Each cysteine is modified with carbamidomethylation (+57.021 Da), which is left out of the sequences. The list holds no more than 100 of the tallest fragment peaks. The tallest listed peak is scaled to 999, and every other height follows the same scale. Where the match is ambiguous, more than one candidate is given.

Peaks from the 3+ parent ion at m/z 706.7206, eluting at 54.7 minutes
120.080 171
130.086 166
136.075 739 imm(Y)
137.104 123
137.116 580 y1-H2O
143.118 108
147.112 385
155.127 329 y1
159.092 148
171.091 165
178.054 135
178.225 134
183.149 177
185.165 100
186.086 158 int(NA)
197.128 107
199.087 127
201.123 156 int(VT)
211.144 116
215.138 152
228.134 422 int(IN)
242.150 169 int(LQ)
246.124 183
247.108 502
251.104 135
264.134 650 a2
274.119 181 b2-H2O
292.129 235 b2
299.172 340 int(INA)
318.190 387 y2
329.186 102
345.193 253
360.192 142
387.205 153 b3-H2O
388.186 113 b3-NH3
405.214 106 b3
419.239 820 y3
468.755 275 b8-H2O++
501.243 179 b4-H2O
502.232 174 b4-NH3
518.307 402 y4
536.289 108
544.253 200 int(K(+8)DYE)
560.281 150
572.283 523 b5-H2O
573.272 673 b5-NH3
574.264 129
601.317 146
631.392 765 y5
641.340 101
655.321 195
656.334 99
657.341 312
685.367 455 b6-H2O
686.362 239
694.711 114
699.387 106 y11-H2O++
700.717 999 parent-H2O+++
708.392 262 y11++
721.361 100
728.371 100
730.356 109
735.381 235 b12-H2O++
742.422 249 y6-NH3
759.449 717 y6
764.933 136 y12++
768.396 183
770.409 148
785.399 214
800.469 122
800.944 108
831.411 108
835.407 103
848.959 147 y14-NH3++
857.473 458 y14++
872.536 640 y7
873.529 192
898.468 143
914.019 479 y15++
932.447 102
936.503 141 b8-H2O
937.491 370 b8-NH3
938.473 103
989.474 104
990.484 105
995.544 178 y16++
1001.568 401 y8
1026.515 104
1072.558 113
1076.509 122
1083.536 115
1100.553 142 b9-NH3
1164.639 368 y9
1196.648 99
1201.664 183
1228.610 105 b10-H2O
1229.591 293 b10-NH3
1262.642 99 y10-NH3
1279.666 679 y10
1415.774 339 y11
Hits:
  QYINAIK(+8)DYELQLVTYK(+8) | secure, 99%
Mods: a heavy SILAC label on K7 and a heavy SILAC label on K17; Calculated monoisotopic mass: 2117.1380 Da; Precursor mass error: +1.0 ppm; Cleavages seen: 15 of 16; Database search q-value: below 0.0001; Species: Homo sapiens; Measured neutral mass: 2117.140 Da; Stretches of unproven order: N4-A5

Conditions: Taxonomy: Homo sapiens. Sample conditions: strain: PC-3; material: cells; extract: streptavidin pull-down of APEX-biotinylated proteins; silac mix: light empty-vector APEX control and heavy APEX-G3BP1. Proteolysis: trypsin. The instrument was Orbitrap Fusion Lumos, and the fragmentation method was HCD.